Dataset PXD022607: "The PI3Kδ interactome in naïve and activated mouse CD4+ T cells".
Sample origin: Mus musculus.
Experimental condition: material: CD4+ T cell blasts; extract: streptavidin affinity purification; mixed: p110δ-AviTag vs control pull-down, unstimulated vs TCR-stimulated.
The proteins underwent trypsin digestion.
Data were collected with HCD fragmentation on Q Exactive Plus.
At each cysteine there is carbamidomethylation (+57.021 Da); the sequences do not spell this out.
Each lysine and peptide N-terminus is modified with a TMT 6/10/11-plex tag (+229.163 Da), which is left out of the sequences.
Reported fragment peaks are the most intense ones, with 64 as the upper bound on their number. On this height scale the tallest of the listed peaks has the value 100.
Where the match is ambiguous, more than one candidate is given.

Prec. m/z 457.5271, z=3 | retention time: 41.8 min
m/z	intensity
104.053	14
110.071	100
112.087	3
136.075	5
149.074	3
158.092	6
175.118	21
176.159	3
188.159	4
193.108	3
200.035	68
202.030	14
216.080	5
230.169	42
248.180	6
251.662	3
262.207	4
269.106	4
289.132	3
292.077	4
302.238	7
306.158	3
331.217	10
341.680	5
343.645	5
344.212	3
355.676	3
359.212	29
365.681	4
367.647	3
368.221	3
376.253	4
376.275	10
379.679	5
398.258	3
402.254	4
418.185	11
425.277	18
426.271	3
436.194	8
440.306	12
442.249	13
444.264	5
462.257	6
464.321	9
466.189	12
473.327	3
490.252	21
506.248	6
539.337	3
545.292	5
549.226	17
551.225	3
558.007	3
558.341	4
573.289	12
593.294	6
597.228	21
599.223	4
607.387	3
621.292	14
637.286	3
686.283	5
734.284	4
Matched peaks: 104.053 = imm. M; 110.071 = imm. H; 112.087 = imm. R-NH3; 158.092 = y1-NH3; 175.118 = y1; 230.169 = whole tag; 289.132 = y2-NH3; 306.158 = y2; 331.217 = a1; 359.212 = b1; 367.647 = y5^2+; 436.194 = p-CH4SO^3+; 462.257 = a2; 466.189 = y3; 490.252 = b2; 573.289 = b3-CH4SO; 597.228 = y4; 637.286 = b3; 734.284 = y5
Candidate sequences:
1. EMM(+15.99)HMCMR (75%)
2. EM(+15.99)MHMCMR (25%)